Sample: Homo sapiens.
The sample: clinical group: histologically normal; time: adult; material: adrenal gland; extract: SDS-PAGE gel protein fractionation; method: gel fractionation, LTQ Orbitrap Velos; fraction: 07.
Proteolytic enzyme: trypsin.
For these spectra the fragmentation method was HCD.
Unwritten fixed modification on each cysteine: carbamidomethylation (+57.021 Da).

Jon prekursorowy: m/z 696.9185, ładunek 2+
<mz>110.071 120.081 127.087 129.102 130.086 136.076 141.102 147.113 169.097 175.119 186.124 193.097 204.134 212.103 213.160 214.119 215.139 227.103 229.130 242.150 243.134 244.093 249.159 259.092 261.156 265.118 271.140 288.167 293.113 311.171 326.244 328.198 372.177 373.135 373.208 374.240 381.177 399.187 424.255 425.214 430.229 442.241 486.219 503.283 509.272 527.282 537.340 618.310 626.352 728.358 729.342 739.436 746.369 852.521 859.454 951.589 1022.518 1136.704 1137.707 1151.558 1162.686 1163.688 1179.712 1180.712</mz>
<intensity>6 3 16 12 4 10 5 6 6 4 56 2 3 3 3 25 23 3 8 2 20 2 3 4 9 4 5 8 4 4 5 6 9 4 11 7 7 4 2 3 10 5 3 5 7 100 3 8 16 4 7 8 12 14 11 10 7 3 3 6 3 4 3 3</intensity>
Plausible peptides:
- NVGK(carb)VLLVPGPEK 0.95
Modifications: carbamylation on K4
Elemental formula: C63H109N17O18
Calculated mass: 1391.8137 Da
Explained intensity: 59%
Cleavages seen: 10 of 12
Protein's organism: Homo sapiens
Order not shown by the fragments: N1-V2, P11-E12
Peak labels:
- 527.282: y5
- 186.124: a2
- 214.119: b2
- 626.352: y6
- 852.521: y8
- 129.102: y1-H2O
- 373.208: y3
- 951.589: y9
- 430.229: y4
- 739.436: y7
- 229.130: internal GK(carb)
- 381.177: internal PGPE
- 509.272: y5-H2O
- 328.198: internal VGK(carb)
- 147.113: y1
- 442.241: b4
- 271.140: b3
- 326.244: internal VLL
- 130.086: y1-NH3
- 1163.688: y11-NH3 iso1
- 425.214: b4-NH3
- 1162.686: y11-NH3
- 213.160: internal VL
- 227.103: internal PE
- 1180.712: y11 iso1
- 1179.712: y11